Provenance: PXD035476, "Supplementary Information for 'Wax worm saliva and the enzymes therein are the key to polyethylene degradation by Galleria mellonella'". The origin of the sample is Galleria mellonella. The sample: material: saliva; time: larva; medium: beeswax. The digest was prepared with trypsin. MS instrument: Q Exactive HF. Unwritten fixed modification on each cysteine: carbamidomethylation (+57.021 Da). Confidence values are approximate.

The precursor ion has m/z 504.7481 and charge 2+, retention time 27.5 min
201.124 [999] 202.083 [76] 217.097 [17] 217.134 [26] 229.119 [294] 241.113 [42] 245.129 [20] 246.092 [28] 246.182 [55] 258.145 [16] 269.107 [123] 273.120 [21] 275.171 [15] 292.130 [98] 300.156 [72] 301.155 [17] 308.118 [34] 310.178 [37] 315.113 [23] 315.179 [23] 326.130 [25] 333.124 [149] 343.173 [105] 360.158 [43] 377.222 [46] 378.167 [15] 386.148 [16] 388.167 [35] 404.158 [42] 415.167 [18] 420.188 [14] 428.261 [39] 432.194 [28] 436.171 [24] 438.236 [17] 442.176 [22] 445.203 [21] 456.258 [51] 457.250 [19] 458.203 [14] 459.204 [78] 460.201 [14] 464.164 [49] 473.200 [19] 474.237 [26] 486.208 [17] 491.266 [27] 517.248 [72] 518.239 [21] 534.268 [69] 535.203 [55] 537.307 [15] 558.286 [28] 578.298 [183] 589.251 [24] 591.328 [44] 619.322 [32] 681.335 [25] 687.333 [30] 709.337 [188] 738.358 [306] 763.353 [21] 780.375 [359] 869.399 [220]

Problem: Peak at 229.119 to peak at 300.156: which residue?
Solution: Here the gap is 71.037, a match for alanine (A) with its residue mass of 71.037.

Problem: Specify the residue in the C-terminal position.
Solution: Lysine, symbol K.

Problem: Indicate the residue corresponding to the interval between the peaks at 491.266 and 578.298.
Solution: For a gap of 87.032, the match is serine (S), with residue mass 87.032.

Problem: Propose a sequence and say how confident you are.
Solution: DLAMSNMVK
Confidence in the match: 99%

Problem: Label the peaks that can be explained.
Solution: 201.124 is a2, 202.083 is internal SN, 229.119 is b2, 246.092 is internal NM, 246.182 is y2, 300.156 is b3, 315.113 is internal MSN-H2O, 333.124 is internal MSN, 377.222 is y3, 404.158 is internal AMSN, 432.194 is internal SNMV, 464.164 is internal MSNM, 474.237 is y4-NH3, 491.266 is y4, 578.298 is y5, 709.337 is y6, 763.353 is y7-NH3, 780.375 is y7
Probable co-eluting peptide: HMGFPFDR (2+, m/z 503.73): 269.107 is b2, 326.130 is b3, 473.200 is b4, 534.268 is y4, 681.335 is y5, 738.358 is y6, 869.399 is y7